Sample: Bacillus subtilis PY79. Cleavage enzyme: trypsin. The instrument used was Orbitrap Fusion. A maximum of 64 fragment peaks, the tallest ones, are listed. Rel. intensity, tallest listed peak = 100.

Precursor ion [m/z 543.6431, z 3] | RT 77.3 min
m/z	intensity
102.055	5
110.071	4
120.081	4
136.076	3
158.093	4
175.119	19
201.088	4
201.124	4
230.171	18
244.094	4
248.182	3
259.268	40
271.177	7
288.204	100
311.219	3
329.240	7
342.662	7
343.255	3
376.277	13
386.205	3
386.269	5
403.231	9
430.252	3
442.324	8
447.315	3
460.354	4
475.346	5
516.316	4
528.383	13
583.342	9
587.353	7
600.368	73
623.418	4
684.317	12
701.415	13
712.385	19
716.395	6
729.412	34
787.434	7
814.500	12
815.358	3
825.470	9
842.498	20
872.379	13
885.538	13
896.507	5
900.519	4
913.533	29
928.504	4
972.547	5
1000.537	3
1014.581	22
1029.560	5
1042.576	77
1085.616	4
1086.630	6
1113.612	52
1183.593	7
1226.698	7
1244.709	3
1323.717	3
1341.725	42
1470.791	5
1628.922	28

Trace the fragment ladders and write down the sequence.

Converting the precursor at m/z 543.6431 (3+) to neutral mass gives 1627.907 Da.

y ions read from the C-terminal end; the starting point is water plus a proton (19.018):
y1 175.119: +156.101 = R
y2 288.204: +113.085 = L/I
y3 403.231: +115.027 = possibly D
y4 516.316: +113.085 = L/I
y5 587.353: +71.037 = A
y6 716.395: +129.042 = E
y7 787.434: +71.039 = A
y8 900.519: +113.085 = L/I
y9 1029.560: +129.041 = E
Going from the last y ion to the whole peptide (MH+): 599.35 = an unresolved gap

b series, N-terminal end first, starting from the mass of a proton (1.007):
b1 386.269: +385.262 = R with the terminal +229.16
b3 600.368: +214.099 = perhaps D + V (order unknown)
b4 729.412: +129.044 = E
b5 842.498: +113.086 = L/I
b6 913.533: +71.035 = A
b7 1042.576: +129.043 = E
b8 1113.612: +71.036 = A
b9 1226.698: +113.086 = L/I
b10 1341.725: +115.027 = possibly D
Remaining mass between the last b ion and MH+ - H2O: 269.18 = perhaps L/I + R (order unknown)

Sequence with mass gaps: [+229.1629]-R(214.099 Da)ELAEAL(115.027 Da)LR. Any L could be I.

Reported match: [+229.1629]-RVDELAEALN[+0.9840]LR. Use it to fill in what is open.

214.099: VD, 214.095 by calculation
115.027: N[+0.9840], 115.027 by calculation
Whole peptide: calculated 1627.910 Da, measured 1627.907.

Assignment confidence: 99%
Ions assigned:
imm. E 102.055
y1-NH3 158.093
y1 175.119
internal AE 201.088
intact tag 230.171
y2-NH3 271.177
y2 288.204
y3-NH3 386.205
b1 386.269
y3 403.231
y4 516.316
b3-NH3 583.342
y5 587.353
b3 600.368
a4 701.415
b4-NH3 712.385
y6 716.395
b4 729.412
y7 787.434
a5 814.500
b5-NH3 825.470
b5 842.498
a6 885.538
b6-NH3 896.507
y8 900.519
b6 913.533
a7 1014.581
y9 1029.560
b7 1042.576
a8 1085.616
b8 1113.612
b9 1226.698
b10-H2O 1323.717
b10 1341.725
precursor 1628.922